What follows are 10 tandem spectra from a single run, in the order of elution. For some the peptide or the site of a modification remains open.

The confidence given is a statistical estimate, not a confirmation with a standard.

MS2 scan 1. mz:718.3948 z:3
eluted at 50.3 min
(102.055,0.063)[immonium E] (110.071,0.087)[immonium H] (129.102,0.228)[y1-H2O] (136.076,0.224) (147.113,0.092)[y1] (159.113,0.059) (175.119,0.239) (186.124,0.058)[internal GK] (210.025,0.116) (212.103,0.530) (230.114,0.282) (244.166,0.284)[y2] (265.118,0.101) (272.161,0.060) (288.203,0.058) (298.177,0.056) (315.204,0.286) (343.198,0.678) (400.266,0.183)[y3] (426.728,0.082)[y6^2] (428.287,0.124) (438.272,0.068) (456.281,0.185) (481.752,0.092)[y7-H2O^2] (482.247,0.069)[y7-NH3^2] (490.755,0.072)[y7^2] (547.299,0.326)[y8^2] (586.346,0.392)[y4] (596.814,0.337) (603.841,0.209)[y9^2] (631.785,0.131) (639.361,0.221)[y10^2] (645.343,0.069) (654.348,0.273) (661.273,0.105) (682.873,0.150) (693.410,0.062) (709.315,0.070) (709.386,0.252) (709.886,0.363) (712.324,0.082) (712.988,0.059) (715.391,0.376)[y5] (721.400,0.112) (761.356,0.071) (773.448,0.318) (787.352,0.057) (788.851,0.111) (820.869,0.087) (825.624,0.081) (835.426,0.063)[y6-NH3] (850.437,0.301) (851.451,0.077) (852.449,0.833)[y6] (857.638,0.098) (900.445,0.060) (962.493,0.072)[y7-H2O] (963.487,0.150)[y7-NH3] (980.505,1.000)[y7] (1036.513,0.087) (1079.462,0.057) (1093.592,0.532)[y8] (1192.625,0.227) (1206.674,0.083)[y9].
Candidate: FNNSGKARALLQHEWRPK selected as M+1
Confidence: strong

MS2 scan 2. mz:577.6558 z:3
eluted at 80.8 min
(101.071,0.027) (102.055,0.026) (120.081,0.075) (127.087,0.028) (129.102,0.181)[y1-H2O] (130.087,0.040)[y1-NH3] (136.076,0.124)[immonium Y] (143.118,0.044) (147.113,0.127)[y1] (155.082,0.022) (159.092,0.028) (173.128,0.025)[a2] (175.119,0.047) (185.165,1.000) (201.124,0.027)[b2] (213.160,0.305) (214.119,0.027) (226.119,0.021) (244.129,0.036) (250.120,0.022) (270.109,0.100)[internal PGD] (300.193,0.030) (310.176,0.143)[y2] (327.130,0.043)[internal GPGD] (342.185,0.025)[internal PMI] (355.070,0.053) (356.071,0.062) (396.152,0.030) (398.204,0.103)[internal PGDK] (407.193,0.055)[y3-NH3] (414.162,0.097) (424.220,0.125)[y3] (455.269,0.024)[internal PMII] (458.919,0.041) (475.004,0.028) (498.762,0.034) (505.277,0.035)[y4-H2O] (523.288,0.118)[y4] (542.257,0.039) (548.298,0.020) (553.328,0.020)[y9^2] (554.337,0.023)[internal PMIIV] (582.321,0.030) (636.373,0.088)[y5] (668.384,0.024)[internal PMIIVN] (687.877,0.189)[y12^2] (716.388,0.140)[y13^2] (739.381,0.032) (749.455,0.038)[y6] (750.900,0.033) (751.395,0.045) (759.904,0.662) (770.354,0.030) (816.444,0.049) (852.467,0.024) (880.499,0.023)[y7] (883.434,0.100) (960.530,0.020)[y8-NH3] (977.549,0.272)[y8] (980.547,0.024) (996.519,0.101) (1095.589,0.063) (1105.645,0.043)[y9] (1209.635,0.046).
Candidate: VTPGPGDKPMIIVNYK selected as M+2
Confidence: very strong

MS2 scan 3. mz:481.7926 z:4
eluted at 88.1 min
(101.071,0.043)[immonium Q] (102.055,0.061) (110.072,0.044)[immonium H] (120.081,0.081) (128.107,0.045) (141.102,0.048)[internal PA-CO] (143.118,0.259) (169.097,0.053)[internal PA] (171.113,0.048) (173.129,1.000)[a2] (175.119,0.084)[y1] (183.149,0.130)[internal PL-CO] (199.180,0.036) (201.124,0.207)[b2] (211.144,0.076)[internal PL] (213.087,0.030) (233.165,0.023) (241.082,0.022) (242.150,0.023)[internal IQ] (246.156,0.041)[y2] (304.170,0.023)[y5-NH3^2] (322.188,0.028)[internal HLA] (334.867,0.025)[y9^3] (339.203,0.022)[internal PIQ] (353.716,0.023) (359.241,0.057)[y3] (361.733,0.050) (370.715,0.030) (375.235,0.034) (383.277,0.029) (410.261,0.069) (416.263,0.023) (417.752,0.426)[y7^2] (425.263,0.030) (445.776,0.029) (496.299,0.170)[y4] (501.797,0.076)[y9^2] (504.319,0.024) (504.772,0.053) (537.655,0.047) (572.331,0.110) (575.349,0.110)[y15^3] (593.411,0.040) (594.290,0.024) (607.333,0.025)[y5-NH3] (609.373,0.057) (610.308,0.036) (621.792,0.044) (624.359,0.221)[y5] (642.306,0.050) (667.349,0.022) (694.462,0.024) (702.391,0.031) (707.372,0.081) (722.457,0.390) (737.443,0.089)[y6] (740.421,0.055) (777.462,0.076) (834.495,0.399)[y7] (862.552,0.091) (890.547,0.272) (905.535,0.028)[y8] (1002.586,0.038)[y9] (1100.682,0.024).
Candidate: SIVLRPLE(me)PAPIQHLAR
Confidence: weak
Next best: SIVLR(me)PLEPAPIQHLAR (very weak)
The peaks do not settle the modification site.

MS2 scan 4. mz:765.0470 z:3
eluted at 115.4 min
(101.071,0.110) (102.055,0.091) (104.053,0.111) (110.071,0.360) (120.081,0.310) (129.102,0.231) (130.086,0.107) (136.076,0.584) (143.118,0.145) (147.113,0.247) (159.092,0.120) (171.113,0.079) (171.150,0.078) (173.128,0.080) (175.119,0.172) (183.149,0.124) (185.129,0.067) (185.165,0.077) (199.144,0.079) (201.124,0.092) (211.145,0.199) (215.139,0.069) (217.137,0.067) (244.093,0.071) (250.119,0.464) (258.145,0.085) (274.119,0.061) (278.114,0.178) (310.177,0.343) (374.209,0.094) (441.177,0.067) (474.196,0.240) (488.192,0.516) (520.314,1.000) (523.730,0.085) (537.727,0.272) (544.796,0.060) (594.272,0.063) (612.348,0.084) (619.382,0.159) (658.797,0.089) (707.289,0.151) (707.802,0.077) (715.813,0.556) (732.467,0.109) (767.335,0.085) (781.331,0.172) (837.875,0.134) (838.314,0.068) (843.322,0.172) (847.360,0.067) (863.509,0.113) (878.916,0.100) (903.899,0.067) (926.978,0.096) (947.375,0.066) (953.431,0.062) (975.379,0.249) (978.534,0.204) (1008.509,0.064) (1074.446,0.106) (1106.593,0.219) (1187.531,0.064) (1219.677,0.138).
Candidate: none found

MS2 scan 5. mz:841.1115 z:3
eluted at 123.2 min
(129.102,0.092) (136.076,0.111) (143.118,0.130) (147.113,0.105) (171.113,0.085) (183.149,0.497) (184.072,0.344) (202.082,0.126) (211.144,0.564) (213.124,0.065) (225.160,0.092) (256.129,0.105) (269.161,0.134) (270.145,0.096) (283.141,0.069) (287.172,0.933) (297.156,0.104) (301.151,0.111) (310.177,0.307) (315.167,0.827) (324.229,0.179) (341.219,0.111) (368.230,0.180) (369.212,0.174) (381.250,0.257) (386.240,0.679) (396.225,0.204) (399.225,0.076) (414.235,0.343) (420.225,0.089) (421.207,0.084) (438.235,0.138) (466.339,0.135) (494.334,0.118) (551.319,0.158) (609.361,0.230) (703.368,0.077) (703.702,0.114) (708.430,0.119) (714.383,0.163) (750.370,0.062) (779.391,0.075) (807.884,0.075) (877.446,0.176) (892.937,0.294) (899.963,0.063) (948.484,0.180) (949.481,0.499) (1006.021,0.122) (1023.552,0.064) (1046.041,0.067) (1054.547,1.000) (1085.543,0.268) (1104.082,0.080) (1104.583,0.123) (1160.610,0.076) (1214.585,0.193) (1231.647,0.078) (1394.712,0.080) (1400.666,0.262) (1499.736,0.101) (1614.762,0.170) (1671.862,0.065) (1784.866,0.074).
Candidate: none found

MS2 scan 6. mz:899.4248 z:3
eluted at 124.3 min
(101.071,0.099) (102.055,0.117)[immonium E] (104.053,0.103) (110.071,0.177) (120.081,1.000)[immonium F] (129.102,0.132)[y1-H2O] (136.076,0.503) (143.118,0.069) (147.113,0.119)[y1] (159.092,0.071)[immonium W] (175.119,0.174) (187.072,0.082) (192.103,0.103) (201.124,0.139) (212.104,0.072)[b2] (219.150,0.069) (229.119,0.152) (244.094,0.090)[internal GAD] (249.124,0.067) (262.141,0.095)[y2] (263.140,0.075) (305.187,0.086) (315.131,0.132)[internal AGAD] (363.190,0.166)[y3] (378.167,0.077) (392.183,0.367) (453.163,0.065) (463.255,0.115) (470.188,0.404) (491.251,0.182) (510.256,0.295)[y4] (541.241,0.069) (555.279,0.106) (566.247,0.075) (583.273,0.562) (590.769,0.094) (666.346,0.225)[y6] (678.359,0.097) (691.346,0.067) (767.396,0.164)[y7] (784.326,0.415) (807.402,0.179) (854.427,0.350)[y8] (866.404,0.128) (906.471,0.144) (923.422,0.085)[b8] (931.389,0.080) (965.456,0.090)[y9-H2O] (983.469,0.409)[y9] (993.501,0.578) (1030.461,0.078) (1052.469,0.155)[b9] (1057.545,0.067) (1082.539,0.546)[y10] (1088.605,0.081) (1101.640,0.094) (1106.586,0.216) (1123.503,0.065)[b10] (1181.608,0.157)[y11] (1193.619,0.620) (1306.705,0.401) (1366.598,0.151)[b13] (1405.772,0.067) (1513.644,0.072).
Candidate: NPEDIPWAEAGADFVVESTGVFTDK selected as M+2
Confidence: very strong

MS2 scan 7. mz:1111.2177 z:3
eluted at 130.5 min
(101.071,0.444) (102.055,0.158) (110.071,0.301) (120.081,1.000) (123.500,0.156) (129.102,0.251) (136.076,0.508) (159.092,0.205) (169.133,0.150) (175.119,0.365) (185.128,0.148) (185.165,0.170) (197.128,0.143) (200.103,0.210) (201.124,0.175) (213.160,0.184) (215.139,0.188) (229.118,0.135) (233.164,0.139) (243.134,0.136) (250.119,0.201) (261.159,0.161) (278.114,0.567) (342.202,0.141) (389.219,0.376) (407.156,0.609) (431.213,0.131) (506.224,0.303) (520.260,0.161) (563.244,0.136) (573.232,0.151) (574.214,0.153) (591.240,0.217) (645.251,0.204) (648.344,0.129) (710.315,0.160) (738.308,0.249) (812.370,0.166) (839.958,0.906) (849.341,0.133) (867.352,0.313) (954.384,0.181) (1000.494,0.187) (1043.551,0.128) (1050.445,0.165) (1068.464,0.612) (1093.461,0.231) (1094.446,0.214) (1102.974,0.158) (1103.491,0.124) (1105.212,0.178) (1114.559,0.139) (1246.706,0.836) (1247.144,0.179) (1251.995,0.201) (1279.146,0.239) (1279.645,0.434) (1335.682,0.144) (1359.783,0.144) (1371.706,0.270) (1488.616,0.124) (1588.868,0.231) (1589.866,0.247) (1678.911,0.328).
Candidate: unidentified

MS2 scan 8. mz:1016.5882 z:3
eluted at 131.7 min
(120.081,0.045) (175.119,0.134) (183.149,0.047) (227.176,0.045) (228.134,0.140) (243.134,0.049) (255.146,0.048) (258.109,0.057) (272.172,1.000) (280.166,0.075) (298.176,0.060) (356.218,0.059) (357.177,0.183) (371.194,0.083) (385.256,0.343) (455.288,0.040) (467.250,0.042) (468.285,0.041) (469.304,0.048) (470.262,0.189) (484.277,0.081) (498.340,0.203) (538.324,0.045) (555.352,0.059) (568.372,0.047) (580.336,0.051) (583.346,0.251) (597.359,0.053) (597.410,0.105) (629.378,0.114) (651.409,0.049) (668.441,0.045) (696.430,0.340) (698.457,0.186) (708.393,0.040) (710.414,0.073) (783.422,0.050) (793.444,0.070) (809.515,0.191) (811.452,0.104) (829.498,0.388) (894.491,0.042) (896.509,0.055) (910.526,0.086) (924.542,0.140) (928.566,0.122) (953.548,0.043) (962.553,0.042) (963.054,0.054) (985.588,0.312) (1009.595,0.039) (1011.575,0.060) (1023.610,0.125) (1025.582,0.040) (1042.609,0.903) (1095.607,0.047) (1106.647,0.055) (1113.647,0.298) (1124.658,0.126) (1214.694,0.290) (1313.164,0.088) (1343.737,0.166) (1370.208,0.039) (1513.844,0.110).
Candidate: none found

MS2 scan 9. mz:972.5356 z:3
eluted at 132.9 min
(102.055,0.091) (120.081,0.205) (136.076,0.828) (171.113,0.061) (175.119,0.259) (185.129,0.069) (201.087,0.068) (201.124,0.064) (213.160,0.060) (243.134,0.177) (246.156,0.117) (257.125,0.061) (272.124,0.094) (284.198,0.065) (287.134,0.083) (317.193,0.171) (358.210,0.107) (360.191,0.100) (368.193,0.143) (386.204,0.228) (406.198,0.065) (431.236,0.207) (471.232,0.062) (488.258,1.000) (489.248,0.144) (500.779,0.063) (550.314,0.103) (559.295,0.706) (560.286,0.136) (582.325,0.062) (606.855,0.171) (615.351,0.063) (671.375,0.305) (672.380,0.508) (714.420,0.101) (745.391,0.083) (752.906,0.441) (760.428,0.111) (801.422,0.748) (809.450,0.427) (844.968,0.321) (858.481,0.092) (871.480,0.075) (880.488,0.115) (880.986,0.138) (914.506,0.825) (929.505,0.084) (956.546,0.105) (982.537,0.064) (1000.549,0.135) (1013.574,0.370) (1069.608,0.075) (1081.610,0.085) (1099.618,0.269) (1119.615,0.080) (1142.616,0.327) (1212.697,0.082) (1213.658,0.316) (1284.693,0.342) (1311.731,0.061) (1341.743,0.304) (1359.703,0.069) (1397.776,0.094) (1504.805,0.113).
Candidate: unassigned

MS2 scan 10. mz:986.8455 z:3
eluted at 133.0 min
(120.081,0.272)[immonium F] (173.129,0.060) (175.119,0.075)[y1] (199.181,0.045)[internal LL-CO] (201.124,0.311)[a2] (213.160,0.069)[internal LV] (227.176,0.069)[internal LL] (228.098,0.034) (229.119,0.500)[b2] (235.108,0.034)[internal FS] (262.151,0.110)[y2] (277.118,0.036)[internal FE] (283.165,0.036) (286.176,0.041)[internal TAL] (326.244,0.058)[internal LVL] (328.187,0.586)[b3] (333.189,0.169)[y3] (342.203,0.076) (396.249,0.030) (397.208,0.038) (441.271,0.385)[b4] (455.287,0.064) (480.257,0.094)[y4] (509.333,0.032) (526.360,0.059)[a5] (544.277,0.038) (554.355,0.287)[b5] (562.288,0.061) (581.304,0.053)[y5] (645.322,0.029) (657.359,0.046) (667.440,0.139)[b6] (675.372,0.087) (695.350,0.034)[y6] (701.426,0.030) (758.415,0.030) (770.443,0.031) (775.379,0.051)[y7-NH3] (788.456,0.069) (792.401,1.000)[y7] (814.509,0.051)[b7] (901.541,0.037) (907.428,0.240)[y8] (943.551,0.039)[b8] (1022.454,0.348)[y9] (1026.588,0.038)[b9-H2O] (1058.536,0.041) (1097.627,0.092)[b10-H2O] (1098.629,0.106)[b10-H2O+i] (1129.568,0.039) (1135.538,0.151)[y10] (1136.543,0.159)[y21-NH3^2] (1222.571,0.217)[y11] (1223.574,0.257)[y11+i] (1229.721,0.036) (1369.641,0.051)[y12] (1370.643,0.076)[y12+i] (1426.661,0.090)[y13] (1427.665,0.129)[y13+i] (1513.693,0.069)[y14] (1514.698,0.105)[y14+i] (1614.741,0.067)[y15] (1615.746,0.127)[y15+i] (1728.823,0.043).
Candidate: DLVLLLFETALLTSGFSLDDPNTFASR selected as M+3
Confidence: strong

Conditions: enzyme=trypsin. Spectra were recorded on Orbitrap Exploris 240 using HCD fragmentation.